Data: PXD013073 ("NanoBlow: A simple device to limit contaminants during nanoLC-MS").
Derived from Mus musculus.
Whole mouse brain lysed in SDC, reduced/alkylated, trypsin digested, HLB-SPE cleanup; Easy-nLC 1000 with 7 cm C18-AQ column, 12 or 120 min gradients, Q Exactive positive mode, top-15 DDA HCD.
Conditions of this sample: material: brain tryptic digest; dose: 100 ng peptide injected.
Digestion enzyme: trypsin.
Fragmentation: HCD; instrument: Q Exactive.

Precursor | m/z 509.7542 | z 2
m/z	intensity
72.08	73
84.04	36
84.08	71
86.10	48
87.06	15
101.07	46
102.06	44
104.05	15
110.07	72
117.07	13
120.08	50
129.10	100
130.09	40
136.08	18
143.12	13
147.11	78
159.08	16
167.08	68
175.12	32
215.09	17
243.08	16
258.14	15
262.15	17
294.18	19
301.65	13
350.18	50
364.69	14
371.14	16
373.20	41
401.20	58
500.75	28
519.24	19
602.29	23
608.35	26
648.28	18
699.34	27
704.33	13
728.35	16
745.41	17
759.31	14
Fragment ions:
y1 147.11
y2 294.18
y5 608.35
y6^2+ 373.20
y1-H2O 129.10
y1-NH3 130.09
y6-NH3^2+ 364.69
a2 117.07
p-H2O^2+ 500.75
Imm-V 72.08
Imm-E-H2O 84.04
Imm-K-NH3 84.08
Imm-N 87.06
Imm-E 102.06
Imm-H 110.07
Imm-F 120.08
Call: GSEHTVNFK
Estimated confidence: 99%
Runners-up: none
Mods: none
Molecular formula: C44H67N13O15
Precursor error: +5.8 ppm
Bond coverage: 4 of 8
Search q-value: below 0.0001